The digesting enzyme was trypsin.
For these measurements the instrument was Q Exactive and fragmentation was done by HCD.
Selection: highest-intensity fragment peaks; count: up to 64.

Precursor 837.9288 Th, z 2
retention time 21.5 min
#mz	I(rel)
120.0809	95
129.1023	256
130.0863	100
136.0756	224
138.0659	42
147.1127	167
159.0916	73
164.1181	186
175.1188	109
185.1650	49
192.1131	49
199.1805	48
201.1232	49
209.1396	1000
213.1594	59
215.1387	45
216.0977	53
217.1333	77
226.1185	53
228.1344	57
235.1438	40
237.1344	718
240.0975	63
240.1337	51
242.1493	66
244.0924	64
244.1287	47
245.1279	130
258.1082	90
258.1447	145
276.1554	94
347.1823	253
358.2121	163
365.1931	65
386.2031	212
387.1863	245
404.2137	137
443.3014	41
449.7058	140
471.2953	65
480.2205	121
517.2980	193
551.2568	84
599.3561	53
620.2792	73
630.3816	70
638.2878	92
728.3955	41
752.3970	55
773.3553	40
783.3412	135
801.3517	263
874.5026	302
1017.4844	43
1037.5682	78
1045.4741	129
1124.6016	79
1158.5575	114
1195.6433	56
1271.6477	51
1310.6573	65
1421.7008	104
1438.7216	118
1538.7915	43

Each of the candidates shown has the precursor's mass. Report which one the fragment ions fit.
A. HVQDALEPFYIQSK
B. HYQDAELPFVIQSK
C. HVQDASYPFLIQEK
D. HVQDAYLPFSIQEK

Selected: C, HVQDASYPFLIQEK. How many b and y ions does each candidate match? 9 for A, 2 for B, 21 for C and 14 for D.

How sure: secure
What each peak is: 120.0809 imm. F, 129.1023 y1-H2O, 130.0863 y1-NH3, 136.0756 imm. Y, 147.1127 y1, 209.1396 a2, 216.0977 int. QD-CO, 217.1333 int. PF-CO, 228.1344 int. VQ, 237.1344 b2, 240.0975 int. QE-H2O, 242.1493 int. IQ, 244.0924 int. QD, 245.1279 int. PF, 258.1082 int. QE, 258.1447 y2-H2O, 276.1554 y2, 347.1823 b3-H2O, 358.2121 int. PFL, 365.1931 b3, 386.2031 y3-H2O, 387.1863 y3-NH3, 404.2137 y3, 449.7058 b8²⁺, 471.2953 int. PFLI, 480.2205 b4, 517.2980 y4, 551.2568 b5, 599.3561 int. PFLIQ, 620.2792 b6-H2O, 630.3816 y5, 638.2878 b6, 728.3955 int. PFLIQE, 773.3553 a7, 783.3412 b7-H2O, 801.3517 b7, 874.5026 y7, 1017.4844 a9, 1037.5682 y8, 1045.4741 b9, 1124.6016 y9, 1158.5575 b10, 1195.6433 y10, 1271.6477 b11, 1310.6573 y11, 1421.7008 y12-NH3, 1438.7216 y12